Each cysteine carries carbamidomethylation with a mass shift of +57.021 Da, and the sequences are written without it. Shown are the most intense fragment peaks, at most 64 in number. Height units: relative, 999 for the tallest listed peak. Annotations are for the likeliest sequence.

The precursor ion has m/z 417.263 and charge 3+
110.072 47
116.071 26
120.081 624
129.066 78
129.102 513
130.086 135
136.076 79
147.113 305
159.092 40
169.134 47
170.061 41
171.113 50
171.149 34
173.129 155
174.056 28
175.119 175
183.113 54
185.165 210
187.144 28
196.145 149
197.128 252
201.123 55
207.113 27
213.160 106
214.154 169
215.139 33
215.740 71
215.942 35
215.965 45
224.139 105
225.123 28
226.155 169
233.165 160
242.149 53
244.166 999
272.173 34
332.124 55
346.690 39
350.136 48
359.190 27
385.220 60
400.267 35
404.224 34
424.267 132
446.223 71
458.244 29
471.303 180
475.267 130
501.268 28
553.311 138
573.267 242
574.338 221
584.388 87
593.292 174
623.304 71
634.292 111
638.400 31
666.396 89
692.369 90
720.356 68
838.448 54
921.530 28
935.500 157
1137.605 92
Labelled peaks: y1 +R (175.119), y2 +P (272.173), y3 +K (400.267), y4 +A (471.303), y5 +L (584.388), b3 +RDL (385.220), b5 +PA (553.311), b6 +L (666.396), a6 (638.400)
Peptide call: RDLPALLAKPR (very likely)
PTMs: none
Intensity explained: 11%
Backbone bonds with an ion: 7 of 10
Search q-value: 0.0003
Protein: shikimate dehydrogenase (NADP(+)) (LOC100830448, A0A0Q3EJC2)
Location: 65-75
Stretches of unproven order: R1-L3, P4-A5

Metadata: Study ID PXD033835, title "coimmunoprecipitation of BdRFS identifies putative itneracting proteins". Taxon: Brachypodium distachyon. Sample details: material: leaf; health: healthy; extract: co-immunoprecipitation eluate, in-gel trypsin digest. Digestion of the proteins employed trypsin. Tandem mass spectra were obtained on Q Exactive HF. Fragment peaks have been charge-reduced to 1+ wherever their charge could be determined.